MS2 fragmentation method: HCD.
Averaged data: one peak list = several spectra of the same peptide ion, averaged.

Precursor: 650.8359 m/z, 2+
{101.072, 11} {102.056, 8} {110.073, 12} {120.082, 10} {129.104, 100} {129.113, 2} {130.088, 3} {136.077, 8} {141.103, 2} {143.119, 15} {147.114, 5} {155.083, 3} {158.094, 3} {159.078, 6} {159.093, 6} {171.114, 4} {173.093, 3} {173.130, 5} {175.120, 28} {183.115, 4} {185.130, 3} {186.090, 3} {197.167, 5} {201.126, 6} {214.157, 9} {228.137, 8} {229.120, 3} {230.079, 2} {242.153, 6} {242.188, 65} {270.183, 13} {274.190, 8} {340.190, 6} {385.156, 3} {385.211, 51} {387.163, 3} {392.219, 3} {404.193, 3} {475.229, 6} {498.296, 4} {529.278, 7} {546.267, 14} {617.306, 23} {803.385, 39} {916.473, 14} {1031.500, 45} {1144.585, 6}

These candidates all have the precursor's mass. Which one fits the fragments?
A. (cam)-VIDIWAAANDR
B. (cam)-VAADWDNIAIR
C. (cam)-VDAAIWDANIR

Option: A; peptide: (cam)-VIDIWAAANDR. Matched b and y ions stand at 12 for A, 3 for B and 2 for C.

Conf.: 99%
Peaks accounted for: 129.104 = a1, 129.113 = imm R, 158.094 = y1-NH3, 159.093 = imm W, 175.120 = y1, 186.090 = int AN, 201.126 = int ID-CO, 229.120 = int ID, 230.079 = int ND, 242.188 = a2, 270.183 = b2, 385.211 = b3, 387.163 = y3-NH3, 404.193 = y3, 475.229 = y4, 498.296 = b4, 546.267 = y5, 617.306 = y6, 803.385 = y7, 916.473 = y8, 1031.500 = y9, 1144.585 = y10